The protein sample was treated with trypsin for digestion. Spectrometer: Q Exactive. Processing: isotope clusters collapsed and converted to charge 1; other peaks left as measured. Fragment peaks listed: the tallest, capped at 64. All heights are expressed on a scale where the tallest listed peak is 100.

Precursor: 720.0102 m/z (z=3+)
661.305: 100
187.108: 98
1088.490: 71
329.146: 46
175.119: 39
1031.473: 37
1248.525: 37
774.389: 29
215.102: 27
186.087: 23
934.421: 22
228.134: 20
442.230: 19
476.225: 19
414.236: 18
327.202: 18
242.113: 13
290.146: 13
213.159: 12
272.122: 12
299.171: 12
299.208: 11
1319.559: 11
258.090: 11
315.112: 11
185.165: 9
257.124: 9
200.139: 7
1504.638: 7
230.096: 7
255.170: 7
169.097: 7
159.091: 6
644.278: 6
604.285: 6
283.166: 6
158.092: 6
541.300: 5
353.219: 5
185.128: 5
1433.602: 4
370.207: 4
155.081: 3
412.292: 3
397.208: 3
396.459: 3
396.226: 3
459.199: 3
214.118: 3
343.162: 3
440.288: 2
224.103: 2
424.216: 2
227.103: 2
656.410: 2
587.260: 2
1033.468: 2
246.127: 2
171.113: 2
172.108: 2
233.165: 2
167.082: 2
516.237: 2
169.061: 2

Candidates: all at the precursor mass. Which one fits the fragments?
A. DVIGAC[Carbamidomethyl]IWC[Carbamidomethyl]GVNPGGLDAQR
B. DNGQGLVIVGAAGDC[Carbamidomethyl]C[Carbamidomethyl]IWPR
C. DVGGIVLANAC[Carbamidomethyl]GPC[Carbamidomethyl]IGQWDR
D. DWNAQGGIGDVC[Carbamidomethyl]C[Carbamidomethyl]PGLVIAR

Answer: C
Matching the b and y ions to the spectrum gives 2 for A, 1 for B, 19 for C and 1 for D.

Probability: 99%
Explained peaks: 175.119 is y1 | 290.146 is y2 | 476.225 is y3 | 604.285 is y4 | 661.305 is y5 | 774.389 is y6 | 934.421 is y7 | 1031.473 is y8 | 516.237 is y8^2 | 1088.490 is y9 | 1248.525 is y10 | 1319.559 is y11 | 1433.602 is y12 | 1504.638 is y13 | 215.102 is b2 | 272.122 is b3 | 329.146 is b4 | 442.230 is b5 | 541.300 is b6 | 158.092 is y1-NH3 | 459.199 is y3-NH3 | 587.260 is y4-NH3 | 644.278 is y5-NH3 | 424.216 is b5-H2O | 187.108 is a2 | 414.236 is a5 | 155.081 is int(GP) | 171.113 is int(GI) | 185.128 is int(LA) | 185.165 is int(IV-CO) | 186.087 is int(AN) | 213.159 is int(IV) | 214.118 is int(VGG) | 228.134 is int(GGI) | 230.096 is int(PC[Carbamidomethyl]-CO) | 257.124 is int(ANA) | 258.090 is int(PC[Carbamidomethyl]) | 299.171 is int(LAN) | 315.112 is int(C[Carbamidomethyl]GP) | 327.202 is int(VGGI) | 370.207 is int(LANA) | 159.091 is Imm-W